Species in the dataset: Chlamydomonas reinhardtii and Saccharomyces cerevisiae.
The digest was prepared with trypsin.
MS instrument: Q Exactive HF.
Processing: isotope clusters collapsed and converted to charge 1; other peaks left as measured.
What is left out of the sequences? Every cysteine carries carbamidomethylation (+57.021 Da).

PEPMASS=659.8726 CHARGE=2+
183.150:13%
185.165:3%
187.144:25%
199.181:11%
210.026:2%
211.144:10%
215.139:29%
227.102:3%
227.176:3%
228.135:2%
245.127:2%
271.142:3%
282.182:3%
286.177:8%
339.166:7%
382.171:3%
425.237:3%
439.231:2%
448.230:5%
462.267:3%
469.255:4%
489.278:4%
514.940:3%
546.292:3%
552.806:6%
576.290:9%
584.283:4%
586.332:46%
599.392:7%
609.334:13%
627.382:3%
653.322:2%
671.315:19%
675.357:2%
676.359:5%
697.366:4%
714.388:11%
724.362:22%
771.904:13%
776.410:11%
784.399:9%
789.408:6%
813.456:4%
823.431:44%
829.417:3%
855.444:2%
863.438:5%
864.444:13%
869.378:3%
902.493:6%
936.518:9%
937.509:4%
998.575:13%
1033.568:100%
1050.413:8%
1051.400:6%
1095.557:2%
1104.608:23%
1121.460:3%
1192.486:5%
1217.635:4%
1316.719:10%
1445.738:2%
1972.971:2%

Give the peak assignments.
y4 = 462.267, y5 = 609.334, y6 = 724.362, y7 = 823.431, y8 = 936.518, y9 = 1033.568, y10 = 1104.608, y10(2+) = 552.806, b2 = 215.139, b3 = 286.177, y2-NH3 = 245.127, a2 = 187.144, internal-PI-CO = 183.150, internal-PI = 211.144, internal-LAP = 282.182, internal-PIVD = 425.237

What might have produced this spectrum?
TLAPIVDFSLSR
Estimated confidence: 99%